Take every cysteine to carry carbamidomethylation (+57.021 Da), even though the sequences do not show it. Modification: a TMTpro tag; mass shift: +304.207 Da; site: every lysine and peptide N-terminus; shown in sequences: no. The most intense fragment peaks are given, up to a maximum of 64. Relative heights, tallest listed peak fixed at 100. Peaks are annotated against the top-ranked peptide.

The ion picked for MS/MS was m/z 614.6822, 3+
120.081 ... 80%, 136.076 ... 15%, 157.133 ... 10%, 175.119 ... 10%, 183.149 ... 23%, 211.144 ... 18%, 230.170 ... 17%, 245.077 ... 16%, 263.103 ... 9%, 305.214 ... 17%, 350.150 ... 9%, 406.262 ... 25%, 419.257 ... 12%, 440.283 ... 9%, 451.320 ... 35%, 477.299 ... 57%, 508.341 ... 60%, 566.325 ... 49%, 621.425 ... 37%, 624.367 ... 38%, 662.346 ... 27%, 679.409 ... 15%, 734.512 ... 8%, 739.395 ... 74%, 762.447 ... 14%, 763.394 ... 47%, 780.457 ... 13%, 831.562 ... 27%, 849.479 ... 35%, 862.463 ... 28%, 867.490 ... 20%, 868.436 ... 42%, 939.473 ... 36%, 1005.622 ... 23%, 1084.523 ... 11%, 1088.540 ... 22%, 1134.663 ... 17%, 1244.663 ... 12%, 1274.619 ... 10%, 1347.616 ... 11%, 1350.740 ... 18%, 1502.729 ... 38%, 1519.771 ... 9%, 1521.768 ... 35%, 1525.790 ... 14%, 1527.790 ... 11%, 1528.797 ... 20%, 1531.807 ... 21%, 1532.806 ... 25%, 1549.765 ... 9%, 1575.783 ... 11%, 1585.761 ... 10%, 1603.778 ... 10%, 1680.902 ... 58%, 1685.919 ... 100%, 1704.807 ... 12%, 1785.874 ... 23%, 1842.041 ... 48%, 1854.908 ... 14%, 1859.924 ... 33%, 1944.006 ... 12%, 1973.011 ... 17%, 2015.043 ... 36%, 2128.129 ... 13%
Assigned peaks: y(1) +R = 175.119, y(6) = 662.346, y(7) +T = 763.394, y(8) +V = 862.463, b(1) +N = 419.257, b(2) +F = 566.325, b(3) +L = 679.409, b(4) +T = 780.457, b(5) +S = 867.490, b(4)-H2O = 762.447, b(5)-H2O = 849.479, imm F = 120.081, whole tag = 305.214
Ranking:
  NFLTSLVTGLSTER: 99%
Explained intensity: 23%; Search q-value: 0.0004; Neutral mass: 1841.025 Da

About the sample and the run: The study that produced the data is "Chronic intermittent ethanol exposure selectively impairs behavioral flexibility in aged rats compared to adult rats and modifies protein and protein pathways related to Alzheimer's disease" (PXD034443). The sample material stems from Rattus norvegicus. The sample: material: hippocampus; time: young adult (8 weeks old at start); tmt mix: ethanol gavage and water gavage rats; fraction: 23. Peptides were generated by digestion with trypsin. Acquisition was done on Q Exactive HF.